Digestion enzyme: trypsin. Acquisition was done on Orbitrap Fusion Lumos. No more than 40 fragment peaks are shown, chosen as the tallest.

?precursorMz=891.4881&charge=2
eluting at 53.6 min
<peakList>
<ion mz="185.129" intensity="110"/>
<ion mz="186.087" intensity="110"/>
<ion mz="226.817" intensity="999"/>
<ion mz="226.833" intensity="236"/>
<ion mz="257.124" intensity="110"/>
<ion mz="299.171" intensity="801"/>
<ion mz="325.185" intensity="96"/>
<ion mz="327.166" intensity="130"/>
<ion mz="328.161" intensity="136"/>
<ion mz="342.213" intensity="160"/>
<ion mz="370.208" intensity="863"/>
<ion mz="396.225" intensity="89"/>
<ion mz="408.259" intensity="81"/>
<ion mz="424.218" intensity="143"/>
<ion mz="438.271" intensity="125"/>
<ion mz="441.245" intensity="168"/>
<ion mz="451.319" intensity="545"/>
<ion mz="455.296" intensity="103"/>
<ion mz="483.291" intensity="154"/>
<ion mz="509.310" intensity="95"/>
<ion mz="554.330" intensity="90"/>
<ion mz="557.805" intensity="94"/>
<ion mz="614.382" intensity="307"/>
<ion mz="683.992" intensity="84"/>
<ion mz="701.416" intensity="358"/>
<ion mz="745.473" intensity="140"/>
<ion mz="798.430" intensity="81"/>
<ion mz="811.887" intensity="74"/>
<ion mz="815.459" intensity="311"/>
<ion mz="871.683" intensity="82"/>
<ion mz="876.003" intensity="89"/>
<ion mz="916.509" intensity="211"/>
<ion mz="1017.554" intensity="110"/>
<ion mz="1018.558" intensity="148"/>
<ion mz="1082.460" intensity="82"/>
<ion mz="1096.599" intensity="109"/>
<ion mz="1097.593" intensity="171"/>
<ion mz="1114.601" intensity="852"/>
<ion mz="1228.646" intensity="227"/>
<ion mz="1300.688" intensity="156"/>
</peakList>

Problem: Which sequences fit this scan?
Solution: AINALANPTTNSYK[TMTpro]
Assignment confidence: 99%

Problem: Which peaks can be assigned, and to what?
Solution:
ion	m/z
b4	370.208
y7	1114.601
b3	299.171
y1	451.319
y3	701.416
y4	815.459
y2	614.382
y8	1228.646
y5	916.509
a4	342.213
b5	483.291
NA internal	186.087
y6	1017.554
b2	185.129
y7-H2O	1096.599
a5	455.296
y7^2	557.805
b6	554.330
LANP internal	396.225
y4-NH3	798.430

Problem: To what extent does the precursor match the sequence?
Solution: Against the calculated m/z of 891.4895, the error is -1.5 ppm.

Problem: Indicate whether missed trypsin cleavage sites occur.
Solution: Missed cleavages: none.

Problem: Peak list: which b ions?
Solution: b2, b3, b4, b5 and b6.

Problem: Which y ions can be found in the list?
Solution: y1, y2, y3, y4, y5, y6, y7 and y8.